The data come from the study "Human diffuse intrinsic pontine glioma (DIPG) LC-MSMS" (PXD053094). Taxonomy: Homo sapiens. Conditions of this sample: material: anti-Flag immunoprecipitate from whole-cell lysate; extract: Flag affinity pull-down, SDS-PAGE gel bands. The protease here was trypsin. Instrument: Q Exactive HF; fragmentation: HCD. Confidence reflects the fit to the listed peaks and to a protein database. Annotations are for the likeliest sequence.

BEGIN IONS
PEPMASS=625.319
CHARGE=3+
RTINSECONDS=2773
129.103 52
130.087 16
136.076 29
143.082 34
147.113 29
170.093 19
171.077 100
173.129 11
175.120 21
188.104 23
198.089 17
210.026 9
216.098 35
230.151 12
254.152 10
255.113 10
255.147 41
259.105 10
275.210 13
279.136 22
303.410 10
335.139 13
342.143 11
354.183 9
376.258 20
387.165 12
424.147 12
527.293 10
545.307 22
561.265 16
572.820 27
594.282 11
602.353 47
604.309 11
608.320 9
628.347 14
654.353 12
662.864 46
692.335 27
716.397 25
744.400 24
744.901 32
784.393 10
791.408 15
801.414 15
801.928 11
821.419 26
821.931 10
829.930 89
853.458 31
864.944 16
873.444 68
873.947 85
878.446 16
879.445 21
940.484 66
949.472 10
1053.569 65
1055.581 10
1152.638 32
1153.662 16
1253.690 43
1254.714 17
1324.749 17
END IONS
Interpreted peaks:
147.113 y1 +K
275.210 y2 +K
376.258 y3 +T
602.353 y5 +PE
716.397 y6 +N
853.458 y7 +H
940.484 y8 +S
1053.569 y9 +I
527.293 y9(2+)
1152.638 y10 +V
1253.690 y11 +T
662.864 y12(2+) +A
744.400 y13(2+) +Y
801.414 y14(2+) +N
829.930 y15(2+) +G
873.444 y16(2+) +S
216.098 b2 +[+57.0215]-AS
387.165 b4 +GN
129.103 y1-H2O
130.087 y1-NH3
654.353 y12-NH3(2+)
821.419 y15-NH3(2+)
864.944 y16-NH3(2+)
198.089 b2-H2O
255.113 b3-H2O
188.104 a2
230.151 internal TK
259.105 internal SGN
335.139 internal GNY
136.076 imm Y
744.901 y13(2+) 13C
873.947 y16(2+) 13C
Best match: [+57.0215]-ASGNYATVISHNPETKK
Match probability: 0.85
Modified residues: carbamidomethylation on the N-terminus
Calculated monoisotopic mass: 1872.9330 Da
Share of listed intensity explained: 63%
Backbone bonds with an ion: 15 of 16
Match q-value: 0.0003
Protein match: Large ribosomal subunit protein uL2 (RPL8, P62917)
Location: 129-145
Organism: Homo sapiens
Neutral mass: 1872.935 Da